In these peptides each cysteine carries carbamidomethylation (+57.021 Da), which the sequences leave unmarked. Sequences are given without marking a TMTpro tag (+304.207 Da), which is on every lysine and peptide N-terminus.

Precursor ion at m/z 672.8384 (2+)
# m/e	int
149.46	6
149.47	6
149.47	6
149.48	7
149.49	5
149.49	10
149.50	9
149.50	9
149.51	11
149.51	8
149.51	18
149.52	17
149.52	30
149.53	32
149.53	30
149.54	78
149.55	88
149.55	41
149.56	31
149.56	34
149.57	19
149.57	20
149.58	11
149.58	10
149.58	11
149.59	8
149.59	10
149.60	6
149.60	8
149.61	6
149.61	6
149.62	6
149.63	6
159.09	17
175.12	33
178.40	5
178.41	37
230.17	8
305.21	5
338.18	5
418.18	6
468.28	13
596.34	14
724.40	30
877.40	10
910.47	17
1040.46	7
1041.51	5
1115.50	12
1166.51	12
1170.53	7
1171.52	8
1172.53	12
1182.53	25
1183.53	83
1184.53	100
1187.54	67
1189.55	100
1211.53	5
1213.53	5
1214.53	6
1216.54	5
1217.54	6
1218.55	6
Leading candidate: YQQWMER (confidence 90%)
PTMs: only the fixed ones | Chemical formula: C54[13C]7H90N14[15N]2O16S | Theoretical neutral mass: 1343.6617 Da | Intensity explained: 12% | Cleavages seen: 6 of 6 | From protein: Zinc phosphodiesterase ELAC protein 2 (ELAC2, Q9BQ52) | Measured neutral mass: 1343.662 Da | Order taken from the database: none
Explained peaks:
159.09 → Imm-W
175.12 → y1
305.21 → tag ion
418.18 → y3-NH3
468.28 → b1
596.34 → b2
724.40 → b3
877.40 → y6
910.47 → b4
1041.51 → b5

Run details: Derived from Homo sapiens. Recorded for this sample: strain: HCT116; material: cell lysate; extract: soluble fraction after 48-58 °C heat gradient; multiplexed treatments: water control, O-acetyl-ADP-ribose, ADP-ribose, nicotinamide, NAD, AMP (1 mM each). The protein sample was treated with trypsin for digestion. Fragmentation: HCD; instrument: Orbitrap Fusion Lumos.